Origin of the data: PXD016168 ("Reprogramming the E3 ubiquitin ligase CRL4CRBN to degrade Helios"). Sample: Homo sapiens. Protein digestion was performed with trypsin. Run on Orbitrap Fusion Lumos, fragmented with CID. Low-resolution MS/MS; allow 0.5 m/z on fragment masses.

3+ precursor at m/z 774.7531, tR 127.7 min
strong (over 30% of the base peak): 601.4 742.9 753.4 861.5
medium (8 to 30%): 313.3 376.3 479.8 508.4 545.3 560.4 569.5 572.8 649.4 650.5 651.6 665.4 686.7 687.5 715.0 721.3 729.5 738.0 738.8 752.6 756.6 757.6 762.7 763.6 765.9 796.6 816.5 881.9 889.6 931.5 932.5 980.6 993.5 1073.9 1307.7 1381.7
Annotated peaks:
ion	m/z
y3	601.4
b13²⁺ or y11²⁺	861.5
y12²⁺	889.6
y8²⁺	665.4
b8	993.5
y9²⁺	715.0
y1	376.3
y5²⁺	508.4
b11	1307.7
y10²⁺	796.6
b4	545.3
y6²⁺	572.8
y4²⁺	479.8
Assignment: [Acetyl]-M[Oxidation]ELLGEYVGQEGK[TMT6plex]PQK[TMT6plex], 0.99
Modified residues: acetylation on the N-terminus, oxidation on M1, a TMT 6/10/11-plex tag on K13 and a TMT 6/10/11-plex tag on K16
Calculated mass: 2321.2343 Da
Precursor mass error: +1.4 ppm
Matched intensity: 45%
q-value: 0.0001
Taxon: Homo sapiens
Residues the ladder does not order: M1-L4, G5-E6, G9-Q10, P14-Q15